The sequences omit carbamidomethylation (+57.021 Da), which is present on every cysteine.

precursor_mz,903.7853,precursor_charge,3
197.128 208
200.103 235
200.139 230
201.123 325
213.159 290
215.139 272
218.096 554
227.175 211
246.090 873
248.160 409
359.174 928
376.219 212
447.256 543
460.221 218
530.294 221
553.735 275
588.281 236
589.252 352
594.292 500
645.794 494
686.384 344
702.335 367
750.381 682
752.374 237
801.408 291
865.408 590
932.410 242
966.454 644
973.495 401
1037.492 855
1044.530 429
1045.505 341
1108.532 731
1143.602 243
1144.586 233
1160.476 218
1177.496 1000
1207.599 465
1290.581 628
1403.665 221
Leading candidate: NMITGAAQM(ox)DGAILVVAATDGVM(ox)AQTK
Probability correct: 99%
PTMs: oxidation on M9 and oxidation on M23
Chemical formula: C112H193N31O40S3
Monoisotopic mass: 2708.3183 Da
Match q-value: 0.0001
Source protein: Elongation factor Tu (tuf, C7GG86)
Location: 92-118
Neutral mass: 2708.334 Da
Peak annotations: 197.128: int IT-H2O; 200.103: int AQ; 213.159: int LV; 215.139: int IT; 218.096: a(2); 227.175: int IL; 246.090: b(2); 248.160: y(2); 359.174: b(3); 376.219: y(3); 447.256: y(4); 460.221: b(4); 530.294: y(5)-CH4SO; 588.281: b(6); 594.292: y(5); 686.384: y(7)-CH4SO; 750.381: y(7); 801.408: y(8)-CH4SO; 865.408: y(8); 966.454: y(9); 973.495: y(10)-CH4SO; 1037.492: y(10); 1044.530: y(11)-CH4SO; 1108.532: y(11); 1143.602: y(12)-CH4SO; 1160.476: b(12)-NH3; 1177.496: b(12); 1207.599: y(12); 1290.581: b(13); 1403.665: b(14)

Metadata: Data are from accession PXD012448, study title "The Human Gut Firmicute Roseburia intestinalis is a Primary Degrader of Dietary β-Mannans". Derived from Roseburia intestinalis L1-82. Recorded for this sample: strain: L1-82; genome: PRJNA30005; medium: YCFA with 0.5% glucose; time: mid-exponential phase. Digestion of the proteins employed trypsin. Precursors were fragmented using HCD; instrument: Q Exactive.